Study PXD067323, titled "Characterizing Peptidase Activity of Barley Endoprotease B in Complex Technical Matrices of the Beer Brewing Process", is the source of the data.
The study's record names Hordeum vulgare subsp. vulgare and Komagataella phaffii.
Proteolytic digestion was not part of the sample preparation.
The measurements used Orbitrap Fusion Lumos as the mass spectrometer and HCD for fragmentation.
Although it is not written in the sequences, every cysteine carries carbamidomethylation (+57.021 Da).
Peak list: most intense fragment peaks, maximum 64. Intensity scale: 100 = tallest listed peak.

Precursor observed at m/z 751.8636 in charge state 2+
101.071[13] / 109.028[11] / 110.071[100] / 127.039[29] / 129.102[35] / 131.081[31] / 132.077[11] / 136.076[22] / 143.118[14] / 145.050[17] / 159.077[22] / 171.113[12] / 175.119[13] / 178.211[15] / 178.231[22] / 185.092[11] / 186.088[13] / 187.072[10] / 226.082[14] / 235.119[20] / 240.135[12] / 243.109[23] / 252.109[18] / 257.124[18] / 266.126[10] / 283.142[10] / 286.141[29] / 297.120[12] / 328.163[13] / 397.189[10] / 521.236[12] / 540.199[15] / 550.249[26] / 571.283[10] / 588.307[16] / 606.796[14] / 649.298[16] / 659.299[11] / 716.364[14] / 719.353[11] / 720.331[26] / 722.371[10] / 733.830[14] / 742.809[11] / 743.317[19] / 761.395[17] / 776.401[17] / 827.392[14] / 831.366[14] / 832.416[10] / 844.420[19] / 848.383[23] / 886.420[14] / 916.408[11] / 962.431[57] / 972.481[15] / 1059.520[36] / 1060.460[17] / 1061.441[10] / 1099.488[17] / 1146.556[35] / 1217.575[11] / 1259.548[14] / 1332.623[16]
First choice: VADASSQQQQRDLG
Confidence: 99%
Alternative assignments: none close
Theoretical neutral mass: 1501.7121 Da
Matched intensity: 24%
Bond coverage: 8 of 13
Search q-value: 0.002
Source protein: Seed maturation protein (LOC123410380, A0A8I6YNS5)
Observed mass: 1501.713 Da
Stretches of unproven order: V1-A2, Q10-G14
Explained peaks: [(1059.52, "y9"), (1146.56, "y10"), (286.14, "b3"), (844.42, "y7"), (588.31, "y5"), (1332.62, "y12"), (649.30, "b12-NH3 2+"), (972.48, "y8"), (143.12, "a2"), (827.39, "y7-NH3"), (716.36, "y6"), (101.07, "imm Q"), (171.11, "b2"), (1217.58, "y11"), (659.30, "b7"), (571.28, "y5-NH3")]